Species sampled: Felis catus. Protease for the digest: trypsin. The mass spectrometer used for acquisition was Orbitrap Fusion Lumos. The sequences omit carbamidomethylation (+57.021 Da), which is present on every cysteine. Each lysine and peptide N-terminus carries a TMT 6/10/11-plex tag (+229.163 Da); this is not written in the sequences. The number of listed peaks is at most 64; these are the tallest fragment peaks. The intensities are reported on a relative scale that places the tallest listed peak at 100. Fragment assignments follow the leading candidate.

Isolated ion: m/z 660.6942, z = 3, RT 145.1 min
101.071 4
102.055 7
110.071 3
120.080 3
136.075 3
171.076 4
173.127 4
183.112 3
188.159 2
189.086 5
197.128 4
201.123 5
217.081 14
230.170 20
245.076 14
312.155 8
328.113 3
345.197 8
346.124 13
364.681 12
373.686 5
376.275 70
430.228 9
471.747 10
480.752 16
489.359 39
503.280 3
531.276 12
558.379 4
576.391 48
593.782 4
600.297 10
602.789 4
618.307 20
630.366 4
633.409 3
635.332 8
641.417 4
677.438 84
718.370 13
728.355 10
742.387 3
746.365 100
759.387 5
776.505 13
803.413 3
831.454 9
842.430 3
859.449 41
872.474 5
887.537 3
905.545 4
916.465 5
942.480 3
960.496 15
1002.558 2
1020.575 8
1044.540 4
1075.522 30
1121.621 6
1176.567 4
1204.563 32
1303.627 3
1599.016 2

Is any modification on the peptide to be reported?
The answer is no.

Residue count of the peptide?
It has 13 residues.

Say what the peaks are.
Q immonium	101.071
E immonium	102.055
internal-TS-H2O	171.076
internal-VT-CO	173.127
internal-VT-H2O	183.112
internal-TS	189.086
internal-VT	201.123
internal-TD	217.081
cleaved tag	230.170
internal-DE	245.076
internal-TDE-H2O	328.113
b1	345.197
internal-TDE	346.124
y1	376.275
internal-SQIT	430.228
y2	489.359
a2	503.280
b2	531.276
y3-H2O	558.379
y3	576.391
b3-H2O	600.297
b3	618.307
y4	677.438
a4	718.370
b4-H2O	728.355
b4	746.365
y5	776.505
a5	831.454
b5-NH3	842.430
b5	859.449
y6-H2O	887.537
y6	905.545
b6-H2O	942.480
b6	960.496
y7-H2O	1002.558
y7	1020.575
b7	1075.522
y8	1121.621
a8	1176.567
b8	1204.563
b9	1303.627

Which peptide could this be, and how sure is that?
DWSQITDEVTSLK
ID confidence: very high

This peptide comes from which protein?
Villin-1 (VIL1, A0ABI7YPH3), residues 737 to 749.